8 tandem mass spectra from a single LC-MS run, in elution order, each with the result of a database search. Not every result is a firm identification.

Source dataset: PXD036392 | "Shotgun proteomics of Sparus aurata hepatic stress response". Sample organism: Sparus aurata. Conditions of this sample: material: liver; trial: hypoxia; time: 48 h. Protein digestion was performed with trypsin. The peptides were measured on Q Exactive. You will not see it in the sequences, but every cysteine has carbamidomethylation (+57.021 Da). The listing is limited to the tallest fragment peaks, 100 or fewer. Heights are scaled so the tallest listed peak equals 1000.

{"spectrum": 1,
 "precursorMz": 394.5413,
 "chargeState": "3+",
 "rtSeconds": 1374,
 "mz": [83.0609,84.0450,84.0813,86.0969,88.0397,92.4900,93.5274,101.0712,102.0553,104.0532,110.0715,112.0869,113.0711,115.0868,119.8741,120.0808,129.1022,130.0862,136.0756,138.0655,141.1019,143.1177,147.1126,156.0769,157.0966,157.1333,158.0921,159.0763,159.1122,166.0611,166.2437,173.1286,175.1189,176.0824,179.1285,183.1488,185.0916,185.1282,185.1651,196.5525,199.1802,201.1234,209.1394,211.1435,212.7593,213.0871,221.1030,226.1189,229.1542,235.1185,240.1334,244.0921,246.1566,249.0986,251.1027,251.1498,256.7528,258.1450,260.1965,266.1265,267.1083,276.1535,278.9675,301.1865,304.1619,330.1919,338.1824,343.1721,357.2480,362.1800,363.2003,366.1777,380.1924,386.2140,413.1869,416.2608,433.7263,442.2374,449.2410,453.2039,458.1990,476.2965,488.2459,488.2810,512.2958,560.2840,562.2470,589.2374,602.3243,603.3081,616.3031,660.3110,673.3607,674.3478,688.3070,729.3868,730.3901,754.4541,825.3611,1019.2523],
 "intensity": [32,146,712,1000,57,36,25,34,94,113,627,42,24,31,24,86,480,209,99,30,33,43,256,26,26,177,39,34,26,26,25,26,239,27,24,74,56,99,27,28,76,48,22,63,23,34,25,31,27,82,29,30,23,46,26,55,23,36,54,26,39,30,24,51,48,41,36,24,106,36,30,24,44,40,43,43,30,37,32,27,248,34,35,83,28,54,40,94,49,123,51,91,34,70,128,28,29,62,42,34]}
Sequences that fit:
* RGEDMVHPLK, probability 0.99
Explained peaks:
  84.0450 E-H2O immonium
  84.0813 K-NH3 immonium
  86.0969 L/I immonium
  88.0397 D immonium
  102.0553 E immonium
  104.0532 M immonium
  110.0715 H immonium
  112.0869 R-NH3 immonium
  129.1022 y(1)-H2O
  130.0862 y(1)-NH3
  147.1126 y(1)
  179.1285 y(3)(2+)
  260.1965 y(2)
  343.1721 b(3)
  357.2480 y(3)
  413.1869 b(7)(2+)
  453.2039 b(8)-NH3(2+)
  458.1990 b(4)
  476.2965 y(4)-H2O
  589.2374 b(5)
  660.3110 a(6)
  688.3070 b(6)
  825.3611 b(7)

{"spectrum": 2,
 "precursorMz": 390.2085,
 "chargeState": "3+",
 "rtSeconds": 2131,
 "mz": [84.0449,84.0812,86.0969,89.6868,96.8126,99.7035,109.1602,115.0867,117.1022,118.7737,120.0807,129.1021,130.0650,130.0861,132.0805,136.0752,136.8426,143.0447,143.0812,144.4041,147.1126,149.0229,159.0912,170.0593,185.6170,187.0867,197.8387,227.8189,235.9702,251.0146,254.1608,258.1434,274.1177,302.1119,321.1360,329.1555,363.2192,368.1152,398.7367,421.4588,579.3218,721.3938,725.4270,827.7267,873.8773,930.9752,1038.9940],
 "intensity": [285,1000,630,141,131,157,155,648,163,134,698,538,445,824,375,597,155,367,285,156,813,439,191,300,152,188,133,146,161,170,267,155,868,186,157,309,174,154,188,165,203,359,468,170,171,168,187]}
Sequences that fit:
* DWAAPRPVEK, probability 0.90
Explained peaks:
  84.0449 E-H2O immonium
  84.0812 K-NH3 immonium
  129.1021 y(1)-H2O
  130.0861 y(1)-NH3
  147.1126 y(1)
  159.0912 W immonium
  258.1434 y(2)-H2O
  274.1177 a(2)
  302.1119 b(2)
  363.2192 y(6)(2+)
  398.7367 y(7)(2+)
  579.3218 int. PRPVE
  725.4270 y(6)

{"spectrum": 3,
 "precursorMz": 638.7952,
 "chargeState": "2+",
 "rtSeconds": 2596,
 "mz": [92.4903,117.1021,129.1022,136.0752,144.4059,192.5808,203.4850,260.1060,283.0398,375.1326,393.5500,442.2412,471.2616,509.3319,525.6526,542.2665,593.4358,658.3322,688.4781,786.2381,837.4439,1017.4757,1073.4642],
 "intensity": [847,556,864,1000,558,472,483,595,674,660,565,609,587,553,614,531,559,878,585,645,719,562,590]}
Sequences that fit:
* VCDLMAHMATK, probability 0.90
Explained peaks:
  129.1022 y(1)-H2O
  260.1060 b(2)
  375.1326 b(3)
  658.3322 y(6)
  1017.4757 y(9)

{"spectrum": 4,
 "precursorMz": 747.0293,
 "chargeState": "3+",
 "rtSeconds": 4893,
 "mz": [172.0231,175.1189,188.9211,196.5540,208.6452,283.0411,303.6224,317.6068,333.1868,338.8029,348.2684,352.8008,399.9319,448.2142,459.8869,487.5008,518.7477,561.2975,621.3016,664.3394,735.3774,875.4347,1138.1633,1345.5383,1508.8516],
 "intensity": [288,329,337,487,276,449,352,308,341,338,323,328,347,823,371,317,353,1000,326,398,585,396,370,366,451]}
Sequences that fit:
* LGEHNIAVNEGTEQWIDASR, probability 0.90
Explained peaks:
  175.1189 y(1)
  333.1868 y(3)
  448.2142 y(4)
  561.2975 y(5)
  664.3394 b(6)
  735.3774 b(7)
  875.4347 y(7)

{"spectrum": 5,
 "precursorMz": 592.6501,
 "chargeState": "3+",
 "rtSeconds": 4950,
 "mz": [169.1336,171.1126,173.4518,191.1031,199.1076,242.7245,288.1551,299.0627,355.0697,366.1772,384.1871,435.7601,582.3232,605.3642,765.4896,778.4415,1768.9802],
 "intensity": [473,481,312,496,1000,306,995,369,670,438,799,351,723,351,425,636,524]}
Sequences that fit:
* GAKPEVPVMPQGTPVPTA, probability 0.60
Explained peaks:
  191.1031 y(2)
  288.1551 y(3)
  384.1871 int. PQGT
  582.3232 b(6)
  778.4415 b(8)

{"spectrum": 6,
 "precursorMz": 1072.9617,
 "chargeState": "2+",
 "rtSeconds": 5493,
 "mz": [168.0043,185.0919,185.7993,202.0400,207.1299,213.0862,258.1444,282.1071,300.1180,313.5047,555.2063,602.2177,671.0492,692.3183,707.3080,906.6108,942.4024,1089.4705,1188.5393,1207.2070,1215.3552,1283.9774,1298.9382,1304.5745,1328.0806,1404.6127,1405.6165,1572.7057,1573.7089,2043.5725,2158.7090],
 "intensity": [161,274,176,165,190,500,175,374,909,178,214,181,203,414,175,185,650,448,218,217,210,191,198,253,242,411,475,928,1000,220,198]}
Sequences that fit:
* EGSPDSPATDVFSYSEEAEK, probability 0.90
Explained peaks:
  258.1444 y(2)-H2O
  282.1071 int. SPD-H2O
  300.1180 int. SPD
  555.2063 b(6)-H2O
  942.4024 y(8)
  1089.4705 y(9)
  1188.5393 y(10)
  1404.6127 y(12)
  1405.6165 y(12) M+1
  1572.7057 y(14)
  1573.7089 y(14) M+1

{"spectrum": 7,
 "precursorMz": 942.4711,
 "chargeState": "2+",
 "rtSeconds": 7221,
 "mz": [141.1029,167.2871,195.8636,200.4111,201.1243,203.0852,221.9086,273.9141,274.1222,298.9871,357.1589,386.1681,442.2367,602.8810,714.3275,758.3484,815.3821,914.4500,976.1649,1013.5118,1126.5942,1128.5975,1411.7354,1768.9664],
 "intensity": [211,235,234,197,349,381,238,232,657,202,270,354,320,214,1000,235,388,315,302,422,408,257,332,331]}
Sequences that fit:
* MAAAGADAVLVVTPCFYK, probability 0.90
Explained peaks:
  201.1243 int. VT
  203.0852 b(2)
  274.1222 b(3)
  714.3275 y(5)
  758.3484 b(9)
  815.3821 y(6)
  914.4500 y(7)
  1013.5118 y(8)
  1126.5942 y(9)
  1411.7354 y(12)

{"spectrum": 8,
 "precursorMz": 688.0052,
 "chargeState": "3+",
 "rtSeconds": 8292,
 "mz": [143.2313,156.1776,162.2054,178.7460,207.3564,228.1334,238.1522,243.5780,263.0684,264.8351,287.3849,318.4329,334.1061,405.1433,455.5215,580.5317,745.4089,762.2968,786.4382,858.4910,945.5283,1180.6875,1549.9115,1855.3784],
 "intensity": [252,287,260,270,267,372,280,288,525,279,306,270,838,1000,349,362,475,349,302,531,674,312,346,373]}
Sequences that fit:
* M[Oxidation]DAAIEDLNQSLNLLEEK, probability 0.90
Explained peaks:
  228.1334 int. LN
  263.0684 b(2)
  334.1061 b(3)
  405.1433 b(4)
  745.4089 y(6)
  762.2968 b(7)
  858.4910 y(7)
  945.5283 y(8)